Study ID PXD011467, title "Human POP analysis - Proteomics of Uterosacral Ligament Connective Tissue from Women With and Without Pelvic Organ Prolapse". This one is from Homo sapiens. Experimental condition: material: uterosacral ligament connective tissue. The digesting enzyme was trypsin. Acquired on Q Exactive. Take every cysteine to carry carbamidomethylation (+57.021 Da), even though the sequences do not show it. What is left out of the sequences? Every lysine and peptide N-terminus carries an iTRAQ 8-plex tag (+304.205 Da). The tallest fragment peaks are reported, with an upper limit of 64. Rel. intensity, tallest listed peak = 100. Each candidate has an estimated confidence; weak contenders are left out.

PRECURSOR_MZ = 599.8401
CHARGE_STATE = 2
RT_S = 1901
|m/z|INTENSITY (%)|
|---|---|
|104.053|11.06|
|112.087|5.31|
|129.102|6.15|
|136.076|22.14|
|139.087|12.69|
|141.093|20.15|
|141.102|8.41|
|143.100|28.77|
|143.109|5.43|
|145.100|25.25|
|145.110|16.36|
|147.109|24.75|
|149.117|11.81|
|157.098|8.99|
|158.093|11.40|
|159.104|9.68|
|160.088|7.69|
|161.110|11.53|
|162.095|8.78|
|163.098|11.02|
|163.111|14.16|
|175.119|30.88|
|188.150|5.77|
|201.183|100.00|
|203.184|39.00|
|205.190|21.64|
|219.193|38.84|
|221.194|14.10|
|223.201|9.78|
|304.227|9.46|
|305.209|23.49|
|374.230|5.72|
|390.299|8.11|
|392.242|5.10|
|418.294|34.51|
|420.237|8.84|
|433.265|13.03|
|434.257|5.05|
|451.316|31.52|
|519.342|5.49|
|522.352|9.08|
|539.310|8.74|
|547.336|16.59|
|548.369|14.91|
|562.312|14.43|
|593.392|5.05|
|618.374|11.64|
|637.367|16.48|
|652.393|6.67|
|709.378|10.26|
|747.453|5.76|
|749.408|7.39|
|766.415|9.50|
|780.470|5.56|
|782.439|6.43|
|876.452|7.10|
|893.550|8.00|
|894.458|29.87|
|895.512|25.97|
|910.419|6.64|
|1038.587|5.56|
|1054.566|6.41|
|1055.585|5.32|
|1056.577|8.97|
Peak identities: y1 175.119, y5 637.367, b2 562.312, b1 433.265, y1-NH3 158.093, b3 709.378, y6 766.415, imm(R-NH3) 112.087
What it could be:
* QEFLTTR 40%
Precursor neutral mass: 1197.666 Da